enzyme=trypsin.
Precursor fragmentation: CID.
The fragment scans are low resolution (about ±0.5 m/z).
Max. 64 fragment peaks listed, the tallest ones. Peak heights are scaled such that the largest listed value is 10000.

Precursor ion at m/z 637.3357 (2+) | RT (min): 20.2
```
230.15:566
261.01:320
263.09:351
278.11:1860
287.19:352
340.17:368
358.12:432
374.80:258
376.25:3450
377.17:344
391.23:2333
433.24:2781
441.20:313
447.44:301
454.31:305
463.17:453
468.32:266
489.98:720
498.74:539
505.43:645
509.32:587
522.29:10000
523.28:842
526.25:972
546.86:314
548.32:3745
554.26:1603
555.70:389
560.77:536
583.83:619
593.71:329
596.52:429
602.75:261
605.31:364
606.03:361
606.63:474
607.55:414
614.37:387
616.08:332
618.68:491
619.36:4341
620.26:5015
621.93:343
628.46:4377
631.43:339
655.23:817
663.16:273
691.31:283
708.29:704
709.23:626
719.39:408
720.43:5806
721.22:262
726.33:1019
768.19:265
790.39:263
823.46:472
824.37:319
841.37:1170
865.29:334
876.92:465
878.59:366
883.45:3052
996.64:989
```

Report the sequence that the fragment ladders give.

Since the precursor at m/z 637.3357 has charge 2+, its neutral mass is 1272.657 Da.

Start at 19.018 (water plus a proton) and follow the y series from the C-terminus:
y1 376.25: +357.23 = K(+229.16)
y2 433.24: +56.99 = G
y3 548.32: +115.08 = D
y4 619.36: +71.04 = A
y5 720.43: +101.07 = T
y6 883.45: +163.02 = Y
y7 996.64: +113.19 = L/I
MH+ exceeds the last y ion by 277.02, corresponding to a gap that could be N + Y

The b ions, taken from the N-terminus, build up from a proton (1.007):
b2 278.11: +277.10 = a gap that could be N + Y
b3 391.23: +113.12 = L/I
b4 554.26: +163.03 = Y
b5 655.23: +100.97 = T
b6 726.33: +71.10 = A
b7 841.37: +115.04 = D
MH+ less water exceeds the last b ion by 414.28, corresponding to a gap that could be G + K(+229.16)

Combined: [gap 277.10]LYTADGK[TMT6plex]. These steps give only the mass of each gap. L stands for leucine or isoleucine, which have the same mass.

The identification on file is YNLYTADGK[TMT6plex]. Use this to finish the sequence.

277.10 Da is YN, whose residues add up to 277.106.
Peptide mass: 1272.655 Da (calculated).

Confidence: confident, 99%
Labelled peaks: b2-NH3 261.01; b2 278.11; y1 376.25; y1 M+1 377.17; b3 391.23; y2 433.24; y7++ 498.74; a4 526.25; y3 548.32; b4 554.26; y4 619.36; parent-H2O++ 628.46; b5 655.23; b6-H2O 708.29; y5 720.43; b6 726.33; b7 841.37; y6 883.45; y7 996.64